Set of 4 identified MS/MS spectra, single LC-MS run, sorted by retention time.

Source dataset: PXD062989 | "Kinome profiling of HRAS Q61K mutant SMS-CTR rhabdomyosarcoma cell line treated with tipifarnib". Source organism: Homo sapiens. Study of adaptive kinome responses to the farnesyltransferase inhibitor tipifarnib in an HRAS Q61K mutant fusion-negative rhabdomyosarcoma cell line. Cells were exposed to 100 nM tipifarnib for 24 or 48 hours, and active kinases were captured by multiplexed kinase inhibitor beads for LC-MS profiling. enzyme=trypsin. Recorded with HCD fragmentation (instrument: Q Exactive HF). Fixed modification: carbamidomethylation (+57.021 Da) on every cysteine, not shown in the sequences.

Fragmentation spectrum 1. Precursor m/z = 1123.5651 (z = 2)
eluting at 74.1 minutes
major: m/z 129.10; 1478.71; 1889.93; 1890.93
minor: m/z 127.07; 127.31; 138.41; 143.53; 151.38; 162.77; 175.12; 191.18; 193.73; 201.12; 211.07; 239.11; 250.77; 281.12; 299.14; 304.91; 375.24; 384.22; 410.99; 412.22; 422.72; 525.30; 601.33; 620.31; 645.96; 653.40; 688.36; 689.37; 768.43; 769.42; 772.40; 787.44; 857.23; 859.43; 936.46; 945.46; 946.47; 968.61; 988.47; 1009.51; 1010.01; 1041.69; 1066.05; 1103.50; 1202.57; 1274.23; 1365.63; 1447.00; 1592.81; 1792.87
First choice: DLKPSNILYVDESGNPESIR, probability 99%
Mods: none | From protein: Ribosomal protein S6 kinase alpha-3 (RPS6KA3, P51812) | Position in protein: 539-558 | Protein's organism: Homo sapiens | Stretches of unproven order: S5-I7, G14-N15, P16-E17, S18-I19
Ion assignments: 175.12 [y1]; 201.12 [a2]; 281.12 [int(PSN-H2O)]; 299.14 [int(PSN)]; 375.24 [y3]; 412.22 [int(PSNI)]; 525.30 [int(PSNIL)]; 601.33 [y5]; 688.36 [int(PSNILY)]; 768.43 [b7]; 772.40 [y7]; 859.43 [y8]; 936.46 [b17^2]; 945.46 [y17^2]; 988.47 [y9]; 1009.51 [y18^2]; 1010.01 [y18^2 13C]; 1066.05 [y19^2]; 1103.50 [y10]; 1202.57 [y11]; 1365.63 [y12]; 1478.71 [y13]; 1792.87 [y16]; 1889.93 [y17]; 1890.93 [y17 13C]

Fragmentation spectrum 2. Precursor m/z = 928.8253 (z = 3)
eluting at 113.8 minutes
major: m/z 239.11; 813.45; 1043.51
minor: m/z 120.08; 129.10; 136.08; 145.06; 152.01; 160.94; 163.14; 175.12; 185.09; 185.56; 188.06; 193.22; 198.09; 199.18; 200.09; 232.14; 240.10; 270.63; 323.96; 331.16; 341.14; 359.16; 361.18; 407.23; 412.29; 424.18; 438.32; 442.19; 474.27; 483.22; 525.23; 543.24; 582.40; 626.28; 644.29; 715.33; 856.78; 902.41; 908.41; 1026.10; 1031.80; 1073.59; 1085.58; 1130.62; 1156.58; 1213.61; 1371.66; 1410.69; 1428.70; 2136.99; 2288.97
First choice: [Acetyl]-ASGTTTTAVKIGIIGGTGLDDPEILEGR, probability 90%
Mods: acetylation on the N-terminus | From protein: S-methyl-5'-thioadenosine phosphorylase (MTAP, Q13126) | Position in protein: 2-29 | Protein's organism: Homo sapiens | Stretches of unproven order: A1-T4, T5-I11, G16-T17, P22-I24
Ion assignments: 145.06 [int(SG)]; 175.12 [y1]; 232.14 [y2]; 240.10 [b3-H2O]; 331.16 [a4]; 341.14 [b4-H2O]; 359.16 [b4]; 361.18 [y3]; 407.23 [y7^2]; 412.29 [int(AVKI)]; 442.19 [b5-H2O]; 474.27 [y4]; 543.24 [b6-H2O]; 644.29 [b7-H2O]; 715.33 [b8-H2O]; 813.45 [y7]; 1043.51 [y9]; 1073.59 [b11]; 1130.62 [b12]; 1156.58 [y10]; 1213.61 [y11]; 1371.66 [y13]; 1410.69 [y14-H2O]; 1428.70 [y14]

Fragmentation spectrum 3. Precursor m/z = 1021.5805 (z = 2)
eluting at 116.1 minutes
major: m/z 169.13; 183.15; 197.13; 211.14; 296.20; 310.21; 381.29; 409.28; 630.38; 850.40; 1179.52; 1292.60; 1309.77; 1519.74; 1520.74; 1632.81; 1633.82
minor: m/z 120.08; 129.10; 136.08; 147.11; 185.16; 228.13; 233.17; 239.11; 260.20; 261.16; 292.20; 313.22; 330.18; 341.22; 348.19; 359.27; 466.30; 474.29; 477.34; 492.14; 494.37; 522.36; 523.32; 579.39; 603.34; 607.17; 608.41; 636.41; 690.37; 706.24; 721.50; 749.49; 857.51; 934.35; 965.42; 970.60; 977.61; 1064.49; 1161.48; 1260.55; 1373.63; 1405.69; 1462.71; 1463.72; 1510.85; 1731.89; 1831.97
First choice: FLSLASNPELLNLPSSVIK, probability 90%
Mods: none | From protein: Serine/threonine-protein kinase Nek2 (NEK2, P51955) | Position in protein: 363-381 | Protein's organism: Homo sapiens | Stretches of unproven order: F1-L2, L4-A5, S6-N7, P8-L10, N12-L13, P14-S16
Ion assignments: 120.08 [immonium F]; 129.10 [y1-H2O]; 147.11 [y1]; 233.17 [a2]; 260.20 [y2]; 261.16 [b2]; 330.18 [b3-H2O]; 348.19 [b3]; 359.27 [y3]; 630.38 [y6]; 857.51 [y8]; 970.60 [y9]; 1309.77 [y12]; 1510.85 [y14]
Probably co-isolated: LPVVIGGLLDVDCSEDVIK (2+), giving 211.14 [b2]; 310.21 [b3]; 409.28 [b4]; 474.29 [y4]; 522.36 [b5]; 579.39 [b6]; 603.34 [y5]; 636.41 [b7]; 690.37 [y6]; 749.49 [b8]; 850.40 [y7]; 965.42 [y8]; 977.61 [b10]; 1064.49 [y9]; 1179.52 [y10]; 1292.60 [y11]; 1405.69 [y12]; 1462.71 [y13]; 1519.74 [y14]; 1632.81 [y15]; 1731.89 [y16]

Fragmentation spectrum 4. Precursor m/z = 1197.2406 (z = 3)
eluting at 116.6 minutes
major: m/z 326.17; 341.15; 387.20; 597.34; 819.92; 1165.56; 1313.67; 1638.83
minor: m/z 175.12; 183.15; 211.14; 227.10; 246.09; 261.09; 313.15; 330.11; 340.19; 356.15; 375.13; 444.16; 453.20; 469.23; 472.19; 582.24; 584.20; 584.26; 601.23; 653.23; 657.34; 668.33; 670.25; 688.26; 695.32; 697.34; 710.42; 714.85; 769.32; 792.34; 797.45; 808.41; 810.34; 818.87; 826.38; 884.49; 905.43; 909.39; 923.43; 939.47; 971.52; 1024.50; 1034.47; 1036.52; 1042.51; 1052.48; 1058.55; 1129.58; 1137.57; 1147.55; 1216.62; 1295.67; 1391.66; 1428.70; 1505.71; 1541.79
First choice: LPEPEELDLEPENMESVPLDPSASSSSLPLPDR, probability 98%
Mods: none | From protein: Insulin-like growth factor 1 receptor (IGF1R, P08069) | Position in protein: 1287-1319 | Protein's organism: Homo sapiens | Stretches of unproven order: L1-P2, P4-E6, P11-E12, M14-V17, P29-L30, P31-D32
Ion assignments: 175.12 [y1]; 183.15 [a2]; 211.14 [b2]; 227.10 [int(PE)]; 246.09 [int(NM)]; 261.09 [int(ME)]; 326.17 [int(PLD)]; 340.19 [b3]; 341.15 [int(PEN)]; 356.15 [int(EPE)]; 375.13 [int(ENM)]; 387.20 [y3]; 453.20 [int(PEPE)]; 469.23 [int(PEEL)]; 472.19 [int(PENM)]; 582.24 [int(PEPEE)]; 584.26 [int(PEELD)]; 597.34 [y5]; 601.23 [int(PENME)]; 657.34 [y13^2]; 688.26 [int(PENMES)]; 695.32 [b6]; 697.34 [int(PEELDL)]; 710.42 [y6]; 714.85 [y14^2]; 797.45 [y7]; 808.41 [b7]; 819.92 [y16^2]; 884.49 [y8]; 905.43 [b8-H2O]; 923.43 [b8]; 971.52 [y9]; 1036.52 [b9]; 1058.55 [y10]; 1129.58 [y11]; 1137.57 [a10]; 1147.55 [b10-H2O]; 1165.56 [b10]; 1216.62 [y12]; 1295.67 [y13-H2O]; 1313.67 [y13]; 1391.66 [b12]; 1428.70 [y14]; 1505.71 [b13]; 1541.79 [y15]; 1638.83 [y16]